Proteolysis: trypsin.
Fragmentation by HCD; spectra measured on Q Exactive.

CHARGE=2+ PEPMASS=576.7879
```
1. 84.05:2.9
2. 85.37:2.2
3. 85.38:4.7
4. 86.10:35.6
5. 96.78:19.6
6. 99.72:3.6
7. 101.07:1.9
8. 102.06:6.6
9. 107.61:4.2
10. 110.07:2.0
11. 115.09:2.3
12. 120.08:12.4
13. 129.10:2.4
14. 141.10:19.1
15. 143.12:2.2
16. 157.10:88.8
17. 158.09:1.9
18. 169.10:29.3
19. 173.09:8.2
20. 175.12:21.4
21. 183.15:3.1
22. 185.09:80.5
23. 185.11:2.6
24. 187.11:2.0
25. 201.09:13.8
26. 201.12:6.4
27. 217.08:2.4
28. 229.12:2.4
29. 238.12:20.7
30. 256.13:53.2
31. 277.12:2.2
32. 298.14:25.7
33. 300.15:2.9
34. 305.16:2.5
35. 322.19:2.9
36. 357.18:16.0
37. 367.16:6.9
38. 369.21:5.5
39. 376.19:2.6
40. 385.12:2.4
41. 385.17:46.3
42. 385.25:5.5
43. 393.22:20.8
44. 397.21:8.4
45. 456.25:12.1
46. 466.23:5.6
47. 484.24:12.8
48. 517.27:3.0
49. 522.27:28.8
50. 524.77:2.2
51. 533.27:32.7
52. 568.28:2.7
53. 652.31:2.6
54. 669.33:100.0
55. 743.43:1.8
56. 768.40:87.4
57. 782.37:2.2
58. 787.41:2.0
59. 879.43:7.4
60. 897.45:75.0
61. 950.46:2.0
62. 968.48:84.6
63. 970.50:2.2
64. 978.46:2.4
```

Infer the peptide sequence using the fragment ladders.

The precursor is at m/z 576.7879, its charge is 2+, and its neutral mass is 1151.561 Da.

y series (read from the C-terminus; start 19.018, water plus a proton):
y1 175.12: +156.10 = R
y2 322.19: +147.07 = F
y3 393.22: +71.03 = A
y4 522.27: +129.05 = E
y5 669.33: +147.06 = F
y6 768.40: +99.07 = V
y7 897.45: +129.05 = E
y8 968.48: +71.03 = A
Step from the last y ion to MH+: 184.09 = tentatively P + S, order unknown

From a start of one proton (1.007), the b ions read from the N-terminal end:
b2 185.09: +184.08 = tentatively P + S, order unknown
b3 256.13: +71.04 = A
b4 385.17: +129.04 = E
b5 484.24: +99.07 = V
b 978.46: +494.22 = an open gap
From the last b ion to the whole peptide (MH+ - H2O): 156.10 = R

These singly charged ions give only part of the sequence: {184.08}AEVFEAFR.

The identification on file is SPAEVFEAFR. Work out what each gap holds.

Gap 184.08 -> SP (184.085)
Calculated mass 1151.561 Da; observed 1151.561 Da.

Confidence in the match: secure
Annotation:
  84.05 imm. E-H2O
  102.06 imm. E
  120.08 imm. F
  141.10 internal-PA-CO
  157.10 a2
  158.09 y1-NH3
  169.10 internal-PA
  173.09 internal-AE-CO
  175.12 y1
  185.09 b2
  201.09 internal-AE
  201.12 internal-EV-CO
  229.12 internal-EV
  238.12 b3-H2O
  256.13 b3
  277.12 internal-FE
  298.14 internal-PAE
  300.15 internal-AEV
  305.16 y2-NH3
  322.19 y2
  357.18 a4
  367.16 b4-H2O
  376.19 y3-NH3
  385.17 b4
  393.22 y3
  397.21 internal-PAEV
  456.25 a5
  466.23 b5-H2O
  484.24 b5
  522.27 y4
  533.27 y9++
  568.28 parent-NH3++
  652.31 y5-NH3
  669.33 y5
  768.40 y6
  879.43 y7-H2O
  897.45 y7
  950.46 a9
  968.48 y8
  978.46 b9